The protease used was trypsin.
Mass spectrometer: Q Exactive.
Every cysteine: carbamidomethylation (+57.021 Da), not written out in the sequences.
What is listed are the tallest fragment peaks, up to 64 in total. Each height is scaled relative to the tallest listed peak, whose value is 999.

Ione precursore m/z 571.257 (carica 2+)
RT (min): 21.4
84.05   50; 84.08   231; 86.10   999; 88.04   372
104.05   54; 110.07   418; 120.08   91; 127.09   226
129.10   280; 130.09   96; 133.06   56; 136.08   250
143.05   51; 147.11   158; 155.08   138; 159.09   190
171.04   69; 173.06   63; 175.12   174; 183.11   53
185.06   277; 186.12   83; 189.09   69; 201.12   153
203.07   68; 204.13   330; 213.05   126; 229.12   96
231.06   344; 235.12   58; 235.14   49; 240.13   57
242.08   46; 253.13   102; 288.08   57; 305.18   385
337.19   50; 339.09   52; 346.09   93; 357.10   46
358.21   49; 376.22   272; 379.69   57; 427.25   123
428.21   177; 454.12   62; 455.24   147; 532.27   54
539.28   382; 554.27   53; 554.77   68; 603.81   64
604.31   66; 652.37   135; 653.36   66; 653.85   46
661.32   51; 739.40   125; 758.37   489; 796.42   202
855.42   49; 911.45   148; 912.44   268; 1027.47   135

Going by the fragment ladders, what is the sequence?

The precursor's neutral mass is 1140.499 Da, given m/z 571.257 and charge 2+.

y ladder, starting at 19.018 for water plus a proton, read from the C-terminus:
y1 147.11: +128.09 = K
y2 204.13: +57.02 = G
y3 305.18: +101.05 = T
y4 376.22: +71.04 = A
y5 539.28: +163.06 = Y
y6 652.37: +113.09 = L/I
y7 739.40: +87.03 = S
y8 796.42: +57.02 = G
y9 911.45: +115.03 = possibly D
Delta (MH+ - last y): 230.06 = possibly D + D

Here is the b series, read from the N-terminus and starting from a proton (1.007):
b2 231.06: +230.05 = possibly D + D
b3 346.09: +115.03 = possibly D

The steps fix (230.05 Da)(115.03 Da)GSLYATGK, where a mass stands for residues that they leave open. Leu and Ile weigh the same, so both are written L.

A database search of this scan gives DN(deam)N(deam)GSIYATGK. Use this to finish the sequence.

230.05 Da is DN(deam), whose residues add up to 230.054.
115.03 Da is N(deam), whose residues add up to 115.027.
Total: 1140.493 Da calculated, 1140.499 Da from the precursor.

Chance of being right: 98%
Peak labels: immonium K-NH3 (84.08); immonium L/I (86.10); a1 (88.04); y1-H2O (129.10); y1-NH3 (130.09); immonium Y (136.08); y1 (147.11); int(N(deam)G) (173.06); int(SI-H2O) (183.11); y2-H2O (186.12); int(SI) (201.12); a2 (203.07); y2 (204.13); b2-H2O (213.05); b2 (231.06); int(N(deam)N(deam)G) (288.08); y3 (305.18); b3 (346.09); y4-H2O (358.21); y4 (376.22); y5 (539.28); y6 (652.37); y7 (739.40); y8 (796.42); y9 (911.45)